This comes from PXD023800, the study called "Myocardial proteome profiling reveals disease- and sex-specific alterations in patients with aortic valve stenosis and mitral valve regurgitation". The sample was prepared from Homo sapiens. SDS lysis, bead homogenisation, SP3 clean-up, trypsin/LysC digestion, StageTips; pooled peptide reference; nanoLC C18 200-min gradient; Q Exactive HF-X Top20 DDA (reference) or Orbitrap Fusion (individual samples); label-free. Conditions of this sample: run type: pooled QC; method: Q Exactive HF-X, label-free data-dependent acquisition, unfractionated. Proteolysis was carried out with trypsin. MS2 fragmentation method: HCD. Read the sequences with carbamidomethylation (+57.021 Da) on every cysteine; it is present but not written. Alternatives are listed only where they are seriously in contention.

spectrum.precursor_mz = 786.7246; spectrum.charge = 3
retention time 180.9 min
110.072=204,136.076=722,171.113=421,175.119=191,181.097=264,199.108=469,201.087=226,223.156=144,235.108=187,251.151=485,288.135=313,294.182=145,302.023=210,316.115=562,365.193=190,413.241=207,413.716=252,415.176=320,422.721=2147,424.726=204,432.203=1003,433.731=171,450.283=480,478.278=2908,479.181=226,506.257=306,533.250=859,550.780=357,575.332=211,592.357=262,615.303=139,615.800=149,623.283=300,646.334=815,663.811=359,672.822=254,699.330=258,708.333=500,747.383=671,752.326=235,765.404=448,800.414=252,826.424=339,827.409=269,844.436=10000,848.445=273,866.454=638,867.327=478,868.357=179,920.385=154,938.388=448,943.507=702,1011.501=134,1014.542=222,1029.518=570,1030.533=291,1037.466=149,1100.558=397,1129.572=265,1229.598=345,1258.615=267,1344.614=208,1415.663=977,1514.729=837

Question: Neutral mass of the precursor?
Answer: Applying (m/z − 1.00728) × 3 yields 2357.152 Da.

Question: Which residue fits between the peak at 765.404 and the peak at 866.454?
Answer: The match is threonine (T): gap 101.050, residue mass 101.048.

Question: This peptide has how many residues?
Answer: The peptide is 21 residues long.

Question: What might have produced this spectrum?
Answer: HLGGIPW[Trp->Kynurenin]TYAEDAVPTLTPCR
Estimated confidence: 0.90
Also possible: none close

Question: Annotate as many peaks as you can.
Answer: 844.436 -> y7, 478.278 -> b5, 422.721 -> y7 2+, 432.203 -> y3, 1415.663 -> b13, 533.250 -> y4, 1514.729 -> b14, 646.334 -> y5, 136.076 -> imm Y, 943.507 -> y8, 747.383 -> y6, 866.454 -> b8, 1029.518 -> b9, 316.115 -> AED internal, 708.333 -> b13 2+, 251.151 -> b2, 450.283 -> a5, 199.108 -> PT internal, 765.404 -> b7, 171.113 -> LG internal, 1100.558 -> b10, 663.811 -> b12-H2O 2+, 550.780 -> b10 2+, 1229.598 -> b11, 826.424 -> y7-H2O, 415.176 -> y3-NH3, 288.135 -> PW[Trp->Kynurenin] internal, 506.257 -> b9-H2O 2+, 623.283 -> PW[Trp->Kynurenin]TYA internal, 848.445 -> b8-H2O, 827.409 -> y7-NH3, 1258.615 -> y11, 1129.572 -> y10, 181.097 -> PT-H2O internal, 699.330 -> b13-H2O 2+, 672.822 -> b12 2+, 413.716 -> y7-H2O 2+, 752.326 -> PW[Trp->Kynurenin]TYAE internal, 201.087 -> AE internal, 479.181 -> YAED internal, 1014.542 -> y9, 575.332 -> b6, 1344.614 -> b12, 413.241 -> PTLT internal, 424.726 -> b8-H2O 2+, 110.072 -> imm H, 175.119 -> y1, 365.193 -> b4, 235.108 -> YA internal, 433.731 -> b8 2+, 615.800 -> b11 2+ isotope, 223.156 -> a2, 615.303 -> b11 2+, 1011.501 -> b9-H2O

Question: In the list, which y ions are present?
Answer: y1, y3, y4, y5, y6, y7, y8, y9, y10 and y11.